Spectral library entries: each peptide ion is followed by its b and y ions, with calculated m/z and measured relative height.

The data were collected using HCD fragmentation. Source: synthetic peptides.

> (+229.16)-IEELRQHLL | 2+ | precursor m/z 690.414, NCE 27
245.186; 200 "y2" | 343.254; 1500 "b1" | 382.245; 600 "y3" | 435.766; 300 "b5++" | 472.297; 1100 "b2" | 499.795; 600 "b6++" | 510.303; 300 "y4" | 568.325; 3501 "b7++" | 601.339; 3101 "b3" | 624.867; 10000 "b8++"
714.424; 300 "b4" | 779.489; 2700 "y6" | 870.525; 600 "b5" | 908.531; 800 "y7" | 1037.574; 1400 "y8"

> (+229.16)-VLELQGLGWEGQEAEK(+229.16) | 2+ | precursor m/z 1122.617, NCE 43
329.239; 8599 "b1" | 376.276; 4099 "y1" | 442.323; 5098 "b2" | 505.318; 1500 "y2" | 571.365; 10000 "b3" | 576.355; 2100 "y3" | 684.449; 2400 "b4" | 705.398; 900 "y4" | 812.508; 1899 "b5" | 833.457; 300 "y5"
869.529; 1899 "b6" | 890.478; 1300 "y6" | 982.613; 600 "b7" | 1019.521; 500 "y7" | 1039.635; 600 "b8" | 1262.621; 500 "y9" | 1432.727; 200 "y11"

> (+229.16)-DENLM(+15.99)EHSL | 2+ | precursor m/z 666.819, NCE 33
110.071; 7451 "imm(H)" | 219.134; 784 "y2" | 345.197; 980 "b1" | 356.193; 4314 "y3" | 474.240; 784 "b2" | 485.235; 980 "y4" | 557.755; 10000 "b7++" | 588.283; 2354 "b3" | 601.271; 7842 "b8++" | 632.271; 392 "y5"
701.367; 3726 "b4" | 848.402; 2157 "b5" | 977.445; 4119 "b6" | 1114.504; 196 "b7"

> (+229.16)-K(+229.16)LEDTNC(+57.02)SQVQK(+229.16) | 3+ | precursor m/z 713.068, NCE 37
294.218; 900 "b1++" | 302.205; 600 "y3++" | 350.760; 600 "b2++" | 376.276; 5498 "y1" | 415.281; 2200 "b3++" | 472.794; 10000 "b4++" | 504.334; 8198 "y2" | 523.318; 1400 "b5++" | 580.340; 3501 "b6++" | 587.428; 1100 "b1"
603.403; 5898 "y3" | 660.355; 3899 "b7++" | 700.512; 400 "b2" | 703.871; 3799 "b8++" | 731.461; 2000 "y4" | 767.900; 4099 "b9++" | 817.435; 1000 "b10++" | 818.493; 2600 "y5" | 829.555; 400 "b3" | 881.464; 400 "b11++"
944.582; 2100 "b4" | 978.524; 1100 "y6" | 1045.629; 500 "b5" | 1092.567; 500 "y7" | 1159.672; 1300 "b6" | 1193.615; 1400 "y8" | 1406.735; 500 "b8" | 1534.794; 700 "b9"

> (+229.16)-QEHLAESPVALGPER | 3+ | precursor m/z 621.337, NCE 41
175.119; 2200 "y1" | 304.162; 200 "y2" | 312.669; 10000 "b3++" | 358.229; 2000 "b1" | 369.211; 3201 "b4++" | 401.214; 700 "y3" | 404.729; 2100 "b5++" | 458.236; 2400 "y4" | 469.251; 900 "b6++" | 487.271; 8398 "b2"
512.767; 800 "b7++" | 561.293; 300 "b8++" | 571.320; 1801 "y5" | 624.330; 9600 "b3" | 642.357; 3899 "y6" | 737.414; 1400 "b4" | 741.425; 1700 "y7" | 808.451; 800 "b5" | 838.478; 3501 "y8" | 925.510; 1801 "y9"
937.494; 500 "b6" | 1024.526; 200 "b7" | 1054.553; 1100 "y10" | 1125.590; 1200 "y11" | 1238.674; 200 "y12"

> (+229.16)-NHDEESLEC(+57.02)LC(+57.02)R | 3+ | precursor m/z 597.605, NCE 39
175.119; 5898 "y1" | 241.140; 3401 "b2++" | 298.653; 10000 "b3++" | 335.150; 2000 "y2" | 344.213; 3401 "b1" | 363.174; 6201 "b4++" | 427.696; 3799 "b5++" | 448.234; 2400 "y3" | 471.212; 2900 "b6++" | 481.272; 2700 "b2"
596.299; 3201 "b3" | 608.264; 5200 "y4" | 725.342; 1000 "b4" | 737.307; 6899 "y5" | 850.391; 2500 "y6" | 937.423; 3601 "y7" | 1066.466; 1400 "y8" | 1195.508; 900 "y9"

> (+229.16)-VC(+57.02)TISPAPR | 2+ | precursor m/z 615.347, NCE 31
175.119; 3906 "y1" | 272.172; 2812 "y2" | 329.239; 8750 "b1" | 343.209; 469 "y3" | 440.262; 2969 "y4" | 489.269; 2500 "b2" | 527.294; 2812 "y5" | 590.317; 3281 "b3" | 640.378; 2031 "y6" | 703.401; 4688 "b4"
741.425; 2500 "y7" | 790.433; 7656 "b5" | 887.486; 312 "b6" | 901.456; 10000 "y8" | 958.523; 8906 "b7"

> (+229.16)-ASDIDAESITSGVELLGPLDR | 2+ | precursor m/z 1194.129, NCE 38
175.119; 4700 "y1" | 290.146; 300 "y2" | 301.207; 2600 "b1" | 388.239; 1100 "b2" | 500.283; 1000 "y4" | 503.266; 10000 "b3" | 557.304; 2500 "y5" | 616.350; 1500 "b4" | 670.388; 1000 "y6" | 731.377; 6899 "b5"
783.472; 1801 "y7" | 802.414; 1300 "b6" | 912.515; 600 "y8" | 931.457; 2500 "b7" | 1018.489; 1801 "b8" | 1068.605; 600 "y10" | 1131.573; 500 "b9" | 1155.637; 700 "y11" | 1232.621; 500 "b10" | 1256.684; 1200 "y12"
1369.769; 400 "y13" | 1376.674; 300 "b12" | 1456.801; 1100 "y14" | 1475.743; 200 "b13" | 1604.785; 200 "b14" | 1656.880; 1000 "y16" | 1771.907; 300 "y17" | 1887.975; 200 "b17"

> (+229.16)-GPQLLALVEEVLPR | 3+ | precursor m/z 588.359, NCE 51
175.119; 2100 "y1" | 272.172; 2500 "y2" | 287.192; 2100 "b1" | 384.244; 400 "b2" | 385.256; 800 "y3" | 512.303; 10000 "b3" | 513.303; 1700 "y9++" | 613.367; 1200 "y5" | 625.387; 8501 "b4" | 626.387; 2100 "y11++"
738.471; 2600 "b5" | 742.409; 1300 "y6" | 809.508; 1899 "b6" | 841.478; 700 "y7" | 922.592; 200 "b7" | 954.562; 300 "y8" | 1025.599; 300 "y9"

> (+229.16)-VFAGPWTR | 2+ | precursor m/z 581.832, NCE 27
175.119; 6699 "y1" | 276.167; 500 "y2" | 329.239; 10000 "b1" | 476.307; 3000 "b2" | 547.344; 3301 "b3" | 559.299; 1300 "y4" | 604.366; 7998 "b4" | 616.320; 2400 "y5" | 687.357; 2300 "y6" | 701.418; 400 "b5"
834.426; 7900 "y7" | 887.498; 3201 "b6" | 988.545; 2300 "b7"

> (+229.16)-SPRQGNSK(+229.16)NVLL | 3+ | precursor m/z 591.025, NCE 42
132.102; 1428 "y1" | 245.186; 2856 "y2" | 285.682; 5308 "b3++" | 317.202; 10000 "b1" | 349.711; 612 "b4++" | 378.222; 612 "b5++" | 435.243; 1224 "b6++" | 478.759; 612 "b7++" | 570.356; 1837 "b3" | 657.388; 1224 "b8++"
698.415; 408 "b4" | 714.410; 3062 "b9++" | 727.936; 4490 "y11++" | 755.436; 2041 "b5" | 763.944; 612 "b10++" | 815.555; 612 "y5" | 902.587; 612 "y6" | 956.511; 1021 "b7" | 1073.652; 612 "y8" | 1201.710; 408 "y9"

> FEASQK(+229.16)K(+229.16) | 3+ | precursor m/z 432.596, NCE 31
277.118; 1600 "b2" | 348.155; 200 "b3" | 367.270; 1000 "y2++" | 376.276; 900 "y1" | 431.300; 900 "y3++" | 474.816; 3000 "y4++" | 510.334; 10000 "y5++" | 574.856; 2600 "y6++"

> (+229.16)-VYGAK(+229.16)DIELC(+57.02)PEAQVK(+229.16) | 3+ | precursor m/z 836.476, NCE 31
329.239; 2700 "b1" | 376.276; 4399 "y1" | 450.771; 2400 "y6++" | 475.344; 2500 "y2" | 489.313; 600 "b5++" | 492.302; 800 "b2" | 530.787; 800 "y7++" | 546.826; 8501 "b6++" | 549.323; 400 "b3" | 603.403; 2900 "y3"
620.361; 400 "b4" | 667.890; 6401 "b8++" | 674.440; 3000 "y4" | 724.432; 4900 "b9++" | 803.482; 1200 "y5" | 804.447; 9199 "b10++" | 852.973; 200 "b11++" | 900.535; 10000 "y6" | 917.495; 2000 "b12++" | 944.534; 400 "y12++"
953.013; 1300 "b13++" | 977.618; 100 "b5" | 980.053; 200 "y13++" | 1008.564; 800 "y14++" | 1017.043; 1300 "b14++" | 1060.566; 2700 "y7" | 1066.577; 700 "b15++" | 1090.095; 2200 "y15++" | 1092.645; 700 "b6" | 1173.650; 1700 "y8"
1205.729; 300 "b7" | 1302.693; 900 "y9" | 1334.772; 1000 "b8" | 1415.777; 1500 "y10" | 1447.856; 700 "b9" | 1530.803; 200 "y11" | 1607.887; 700 "b10"